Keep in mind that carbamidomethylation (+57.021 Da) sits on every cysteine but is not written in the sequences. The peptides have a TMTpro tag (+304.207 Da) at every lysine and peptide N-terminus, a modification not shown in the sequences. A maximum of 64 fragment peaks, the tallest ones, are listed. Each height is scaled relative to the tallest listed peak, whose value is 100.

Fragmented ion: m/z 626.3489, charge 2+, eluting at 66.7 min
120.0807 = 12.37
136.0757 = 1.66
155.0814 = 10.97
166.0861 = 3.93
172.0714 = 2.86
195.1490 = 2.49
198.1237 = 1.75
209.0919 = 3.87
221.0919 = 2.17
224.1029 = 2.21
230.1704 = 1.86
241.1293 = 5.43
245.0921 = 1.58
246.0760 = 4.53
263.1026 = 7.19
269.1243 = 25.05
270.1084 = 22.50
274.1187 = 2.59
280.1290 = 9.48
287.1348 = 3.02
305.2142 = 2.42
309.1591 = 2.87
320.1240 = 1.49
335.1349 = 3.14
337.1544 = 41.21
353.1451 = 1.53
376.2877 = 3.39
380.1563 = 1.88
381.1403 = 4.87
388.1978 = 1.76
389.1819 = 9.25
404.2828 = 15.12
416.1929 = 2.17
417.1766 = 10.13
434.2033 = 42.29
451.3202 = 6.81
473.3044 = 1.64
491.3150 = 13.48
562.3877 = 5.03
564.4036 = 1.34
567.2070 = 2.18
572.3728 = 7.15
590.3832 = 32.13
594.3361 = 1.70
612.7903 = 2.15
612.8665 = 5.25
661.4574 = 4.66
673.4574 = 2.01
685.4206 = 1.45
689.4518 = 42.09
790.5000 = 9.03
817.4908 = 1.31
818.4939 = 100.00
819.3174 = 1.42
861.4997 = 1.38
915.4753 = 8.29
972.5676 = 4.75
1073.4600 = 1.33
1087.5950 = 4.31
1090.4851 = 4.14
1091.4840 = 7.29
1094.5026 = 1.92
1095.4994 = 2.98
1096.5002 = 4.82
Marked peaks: 120.0807 = imm(F); 155.0814 = int PG; 166.0861 = y1; 172.0714 = int GN; 263.1026 = y2-NH3; 269.1243 = int PGN; 280.1290 = y2; 305.2142 = tag ion; 320.1240 = y3-NH3; 337.1544 = y3; 376.2877 = a1; 404.2828 = b1; 416.1929 = y4-H2O; 417.1766 = y4-NH3; 434.2033 = y4; 473.3044 = b2-H2O; 491.3150 = b2; 562.3877 = a3; 572.3728 = b3-H2O; 590.3832 = b3; 661.4574 = a4; 689.4518 = b4; 790.5000 = a5; 818.4939 = b5; 972.5676 = b7
Sequence: VSVVEPGNF (firm)
PTMs: only the fixed ones; Chemical formula: C51[13C]7H91N11[15N]2O17; Calculated mass: 1250.6831 Da; Mass error: +0.1 ppm; Precursor neutral mass: 1250.683 Da; Order not fixed by the main ion series: none

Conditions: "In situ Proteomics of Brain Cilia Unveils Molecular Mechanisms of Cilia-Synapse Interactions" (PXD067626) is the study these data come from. Organism: Mus musculus. The sample: extract: streptavidin-enriched biotinylated proteins; fraction: fraction 4. Protein cleavage by trypsin. Ion dissociation was performed by HCD.